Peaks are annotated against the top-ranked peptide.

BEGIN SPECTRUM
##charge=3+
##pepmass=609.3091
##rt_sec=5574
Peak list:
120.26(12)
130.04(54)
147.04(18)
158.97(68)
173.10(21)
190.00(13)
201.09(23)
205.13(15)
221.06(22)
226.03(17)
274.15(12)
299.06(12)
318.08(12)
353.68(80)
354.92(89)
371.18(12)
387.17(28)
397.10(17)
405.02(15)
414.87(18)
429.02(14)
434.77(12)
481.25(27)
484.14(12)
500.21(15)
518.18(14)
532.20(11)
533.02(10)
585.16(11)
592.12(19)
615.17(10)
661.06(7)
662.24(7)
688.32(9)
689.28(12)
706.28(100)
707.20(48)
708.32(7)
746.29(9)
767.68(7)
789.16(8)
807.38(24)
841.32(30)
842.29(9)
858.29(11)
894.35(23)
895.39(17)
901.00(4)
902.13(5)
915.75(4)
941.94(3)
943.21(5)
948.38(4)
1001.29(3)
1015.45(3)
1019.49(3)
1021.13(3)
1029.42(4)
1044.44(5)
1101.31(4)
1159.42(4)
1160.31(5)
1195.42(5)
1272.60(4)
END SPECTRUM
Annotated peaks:
130.04  y1-NH3
147.04  y1
158.97  imm W
205.13  b2
318.08  b3
353.68  y6(2+)
387.17  b4-H2O
405.02  b4
481.25  y4
500.21  b5-H2O
518.18  b5
592.12  y5-NH3
688.32  y6-H2O
689.28  y6-NH3
706.28  y6
707.20  y6 isotope
746.29  b7
807.38  y7
894.35  y8
1019.49  b9
1195.42  y10
Call: FGISILDWSTPQGNYK
Estimated probability: 99%
Modified residues: none | Molecular formula: C85H124N20O25 | Calculated mass: 1824.9046 Da | Matched intensity: 54% | Bonds covered: 11 of 15 | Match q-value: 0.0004 | Protein match: TRPM8 channel-associated factor homolog (LOC108711268, A0A1L8GZZ1) | Location: 382-397 | Neutral mass: 1824.905 Da

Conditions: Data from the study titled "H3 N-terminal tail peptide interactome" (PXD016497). The sample comes from Xenopus laevis. Sample details: material: egg extract; extract: biotinylated H3.3 N-terminal tail peptide pull-down, streptavidin beads. Protein digestion was performed with trypsin. Instrument: Orbitrap Fusion; fragmentation: HCD. The fragment scans are low resolution (about ±0.5 m/z).